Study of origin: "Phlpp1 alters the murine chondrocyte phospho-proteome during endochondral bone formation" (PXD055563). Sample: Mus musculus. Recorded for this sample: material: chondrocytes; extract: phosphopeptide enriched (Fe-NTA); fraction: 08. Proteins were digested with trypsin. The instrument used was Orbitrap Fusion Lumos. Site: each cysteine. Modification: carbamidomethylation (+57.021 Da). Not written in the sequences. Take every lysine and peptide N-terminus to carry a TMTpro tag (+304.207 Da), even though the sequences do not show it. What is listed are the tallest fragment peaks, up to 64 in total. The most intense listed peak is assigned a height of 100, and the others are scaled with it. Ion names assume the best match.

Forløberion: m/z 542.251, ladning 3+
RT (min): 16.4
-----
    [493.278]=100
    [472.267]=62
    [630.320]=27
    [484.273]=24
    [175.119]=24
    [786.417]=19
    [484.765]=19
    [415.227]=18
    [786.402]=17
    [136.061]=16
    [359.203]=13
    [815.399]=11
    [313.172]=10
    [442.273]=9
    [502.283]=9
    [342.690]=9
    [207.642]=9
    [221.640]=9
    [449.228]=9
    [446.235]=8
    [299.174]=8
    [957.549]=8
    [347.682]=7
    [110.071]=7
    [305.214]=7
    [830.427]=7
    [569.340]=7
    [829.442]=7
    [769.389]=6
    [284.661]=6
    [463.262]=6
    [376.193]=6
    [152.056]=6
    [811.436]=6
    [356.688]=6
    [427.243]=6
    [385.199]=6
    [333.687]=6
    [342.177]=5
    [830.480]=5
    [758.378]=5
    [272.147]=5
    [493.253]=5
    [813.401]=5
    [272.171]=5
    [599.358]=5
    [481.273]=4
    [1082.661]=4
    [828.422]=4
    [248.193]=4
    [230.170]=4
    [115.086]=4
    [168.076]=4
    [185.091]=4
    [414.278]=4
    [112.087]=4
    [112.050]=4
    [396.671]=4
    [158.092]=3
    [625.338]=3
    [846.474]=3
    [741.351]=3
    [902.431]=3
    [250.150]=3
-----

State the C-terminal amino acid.
That is arginine (R).

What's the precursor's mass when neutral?
A neutral mass of 1623.731 Da follows from (m/z − 1.00728) × 3.

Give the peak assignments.
110.071 = immonium H; 112.087 = immonium R-NH3; 158.092 = y1-NH3; 175.119 = y1; 221.640 = b1++; 250.150 = b2++; 272.147 = y5++; 284.661 = b3-H3PO4++; 305.214 = tag ion; 313.172 = b4-H3PO4++; 342.177 = y3-NH3; 356.688 = b5-H3PO4++; 359.203 = y3; 385.199 = b6-H3PO4++; 396.671 = b5-H2O++; 414.278 = a1; 442.273 = b1; 446.235 = y4; 449.228 = b7-H3PO4++; 625.338 = b4-H3PO4; 630.320 = y6; 741.351 = y7-NH3; 758.378 = y7; 769.389 = b6-H3PO4; 815.399 = y8; 902.431 = y9

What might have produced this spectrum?
HGS(ph)GSGQSPSPSR (confidence 99%)

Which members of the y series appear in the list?
y1, y3, y4, y5, y6, y7, y8 and y9.

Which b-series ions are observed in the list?
b1 and b2.

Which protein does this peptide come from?
Hornerin (HRNR, Q86YZ3, Homo sapiens), residues 533 to 545.